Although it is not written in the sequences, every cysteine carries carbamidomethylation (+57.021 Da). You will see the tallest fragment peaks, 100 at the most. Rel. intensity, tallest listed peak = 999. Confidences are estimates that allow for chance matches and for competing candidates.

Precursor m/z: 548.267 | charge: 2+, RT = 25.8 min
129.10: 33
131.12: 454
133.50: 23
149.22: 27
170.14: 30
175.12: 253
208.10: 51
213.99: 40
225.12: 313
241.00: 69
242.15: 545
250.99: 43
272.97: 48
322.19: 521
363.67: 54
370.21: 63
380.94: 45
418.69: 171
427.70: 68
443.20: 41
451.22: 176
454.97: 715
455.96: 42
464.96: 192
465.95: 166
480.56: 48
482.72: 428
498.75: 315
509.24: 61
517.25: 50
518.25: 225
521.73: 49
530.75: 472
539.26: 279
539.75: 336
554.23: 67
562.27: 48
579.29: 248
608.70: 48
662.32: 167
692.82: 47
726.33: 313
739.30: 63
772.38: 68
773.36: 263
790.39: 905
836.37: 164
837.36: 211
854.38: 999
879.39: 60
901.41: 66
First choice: LQQM[+15.9949]QEFR, 99%
Explained intensity: 60%
Identified fragments: 175.12 [y1], 225.12 [b2-NH3], 242.15 [b2], 322.19 [y2], 363.67 [y5++], 370.21 [b3], 418.69 [y6-H2O++], 427.70 [y6++], 482.72 [y7-H2O++], 517.25 [b4], 539.26 [prec-H2O++], 539.75 [prec-NH3++], 562.27 [y4-NH3], 579.29 [y4], 662.32 [y5-CH4SO], 726.33 [y5], 790.39 [y6-CH4SO], 836.37 [y6-H2O], 837.36 [y6-NH3], 854.38 [y6]

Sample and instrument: The sample was sourced from Homo sapiens. The technique used to fragment the peptides was HCD.